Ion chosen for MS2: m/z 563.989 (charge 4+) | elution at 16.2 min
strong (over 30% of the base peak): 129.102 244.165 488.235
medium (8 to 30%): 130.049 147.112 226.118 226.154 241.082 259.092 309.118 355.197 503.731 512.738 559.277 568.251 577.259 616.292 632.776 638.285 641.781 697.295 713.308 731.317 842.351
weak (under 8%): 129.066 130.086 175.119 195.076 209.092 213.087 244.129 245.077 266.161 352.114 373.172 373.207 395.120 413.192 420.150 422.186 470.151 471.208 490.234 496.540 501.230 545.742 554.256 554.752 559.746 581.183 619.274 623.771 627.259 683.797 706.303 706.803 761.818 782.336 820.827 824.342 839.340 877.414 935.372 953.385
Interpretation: DKEQHKEEEEEEN[Ammonia-loss]GADEPK (more likely than not, 75%)
Assignments: 244.165: y2, 488.235: y4, 129.102: y1-H2O, 616.292: y6, 842.351: y8, 641.781: b10²⁺, 355.197: y3-H2O, 241.082: internal-EE-H2O, 577.259: b9²⁺, 713.308: y7, 559.277: y5, 512.738: b8²⁺, 147.112: y1, 226.154: y2-H2O, 632.776: b10-H2O²⁺, 259.092: internal-EE, 638.285: b5, 226.118: b2-H2O, 503.731: b8-H2O²⁺, 697.295: b11-H2O²⁺, 568.251: b9-H2O²⁺, 471.208: b11³⁺, 824.342: y8-H2O, 129.066: internal-GA, 373.207: y3, 244.129: b2, 706.803: b11²⁺+i, 373.172: b3, 245.077: internal-DE, 706.303: b11²⁺, 761.818: b12-H2O²⁺, 953.385: y9-H2O, 501.230: b4, 877.414: b7-H2O, 130.086: y1-NH3, 266.161: internal-HK

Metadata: Species sampled: Marchantia polymorpha. Digestion of the proteins employed trypsin. Instrument and fragmentation method: Orbitrap Exploris 480, HCD.